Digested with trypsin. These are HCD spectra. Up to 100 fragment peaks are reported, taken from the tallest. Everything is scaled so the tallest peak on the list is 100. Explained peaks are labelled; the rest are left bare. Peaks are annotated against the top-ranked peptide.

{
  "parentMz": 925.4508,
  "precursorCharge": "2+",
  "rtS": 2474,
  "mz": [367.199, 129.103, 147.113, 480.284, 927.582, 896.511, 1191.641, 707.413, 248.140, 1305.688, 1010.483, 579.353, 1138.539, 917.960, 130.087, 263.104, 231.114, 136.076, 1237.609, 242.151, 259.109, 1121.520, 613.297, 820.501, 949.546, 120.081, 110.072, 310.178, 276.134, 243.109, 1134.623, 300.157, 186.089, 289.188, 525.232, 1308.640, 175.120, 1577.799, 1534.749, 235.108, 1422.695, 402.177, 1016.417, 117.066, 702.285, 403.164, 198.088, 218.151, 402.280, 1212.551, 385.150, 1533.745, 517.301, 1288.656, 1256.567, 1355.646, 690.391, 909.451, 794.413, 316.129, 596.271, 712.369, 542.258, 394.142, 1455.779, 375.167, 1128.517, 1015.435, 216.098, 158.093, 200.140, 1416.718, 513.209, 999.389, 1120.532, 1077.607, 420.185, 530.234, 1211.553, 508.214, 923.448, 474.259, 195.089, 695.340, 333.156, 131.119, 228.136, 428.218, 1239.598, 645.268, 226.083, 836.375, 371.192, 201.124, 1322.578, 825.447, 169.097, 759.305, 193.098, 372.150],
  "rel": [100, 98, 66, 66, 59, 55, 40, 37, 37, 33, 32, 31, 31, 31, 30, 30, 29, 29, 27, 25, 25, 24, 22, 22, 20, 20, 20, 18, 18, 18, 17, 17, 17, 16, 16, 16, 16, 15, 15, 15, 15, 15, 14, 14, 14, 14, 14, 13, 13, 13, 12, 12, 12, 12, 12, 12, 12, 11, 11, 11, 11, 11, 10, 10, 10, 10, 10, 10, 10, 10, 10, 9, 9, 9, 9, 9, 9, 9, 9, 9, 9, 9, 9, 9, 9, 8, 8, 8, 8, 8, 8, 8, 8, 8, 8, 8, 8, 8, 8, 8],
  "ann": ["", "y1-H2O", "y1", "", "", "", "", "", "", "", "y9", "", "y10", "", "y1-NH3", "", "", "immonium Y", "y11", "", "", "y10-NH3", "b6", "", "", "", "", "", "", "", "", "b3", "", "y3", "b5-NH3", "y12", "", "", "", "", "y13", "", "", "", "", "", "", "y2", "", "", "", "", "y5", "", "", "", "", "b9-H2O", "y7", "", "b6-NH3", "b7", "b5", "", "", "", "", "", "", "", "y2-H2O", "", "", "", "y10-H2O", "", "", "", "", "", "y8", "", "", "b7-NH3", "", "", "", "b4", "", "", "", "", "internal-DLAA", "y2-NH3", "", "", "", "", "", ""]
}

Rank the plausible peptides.
ADLQNAVQSENYDLAAK
Confidence: secure, 99%

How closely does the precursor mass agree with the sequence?
The error is +0.9 ppm, given a calculated m/z of 925.4500.

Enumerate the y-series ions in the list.
y1, y2, y3, y5, y7, y8, y9, y10, y11, y12 and y13.

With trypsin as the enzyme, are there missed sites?
No missed cleavages.

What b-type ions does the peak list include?
b3, b4, b5, b6 and b7.